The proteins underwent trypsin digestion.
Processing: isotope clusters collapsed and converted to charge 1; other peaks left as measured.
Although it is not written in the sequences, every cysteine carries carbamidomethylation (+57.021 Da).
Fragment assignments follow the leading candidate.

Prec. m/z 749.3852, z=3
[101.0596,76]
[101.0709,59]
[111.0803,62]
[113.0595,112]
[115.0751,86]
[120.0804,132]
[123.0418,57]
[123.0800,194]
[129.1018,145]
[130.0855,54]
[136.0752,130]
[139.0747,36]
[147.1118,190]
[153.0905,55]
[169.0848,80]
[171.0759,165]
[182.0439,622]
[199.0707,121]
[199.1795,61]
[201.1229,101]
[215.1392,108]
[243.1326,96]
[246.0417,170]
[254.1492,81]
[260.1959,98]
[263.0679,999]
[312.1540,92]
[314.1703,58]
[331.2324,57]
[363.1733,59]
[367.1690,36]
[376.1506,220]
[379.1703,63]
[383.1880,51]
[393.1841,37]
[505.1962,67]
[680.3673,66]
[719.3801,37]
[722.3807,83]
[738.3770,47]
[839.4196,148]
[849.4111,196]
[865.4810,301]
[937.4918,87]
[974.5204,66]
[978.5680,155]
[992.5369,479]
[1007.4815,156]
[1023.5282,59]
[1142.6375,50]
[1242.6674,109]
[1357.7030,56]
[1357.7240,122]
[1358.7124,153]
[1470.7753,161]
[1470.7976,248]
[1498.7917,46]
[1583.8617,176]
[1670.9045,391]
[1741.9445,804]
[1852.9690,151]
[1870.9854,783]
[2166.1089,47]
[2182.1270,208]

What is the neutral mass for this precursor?
The calculation (m/z − 1.00728) × 3 returns 2245.134 Da.

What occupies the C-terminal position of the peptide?
K, lysine.

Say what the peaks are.
y1 +K at 147.1118; y2 +I at 260.1959; y3 +A at 331.2324; y5 +YW at 680.3673; y7 +GK at 865.4810; y8 +L at 978.5680; y10 +TY at 1242.6674; y11 +D at 1357.7240; y12 +L at 1470.7976; y13 +I at 1583.8617; y14 +S at 1670.9045; y15 +A at 1741.9445; y16 +E at 1870.9854; y17^2+ +L at 992.5369; b2 +DM[+15.9949] at 263.0679; b3 +L at 376.1506; b4 +E at 505.1962; y1-18 at 129.1018; y1-17 at 130.0855; y16-18 at 1852.9690; b2-64 at 199.0707; b3-64 at 312.1540; internal SI at 201.1229; internal LE-28 at 215.1392; internal LE at 243.1326; internal LEA at 314.1703; Imm-Y at 136.0752

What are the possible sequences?
DM[+15.9949]LEASILDTYLGKYWAIK [0.99]

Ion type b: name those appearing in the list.
b2, b3 and b4.

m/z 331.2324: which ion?
Ion: y3. m/z: 331.2324. Corresponds to the last 3 residues (AIK), charge 1+.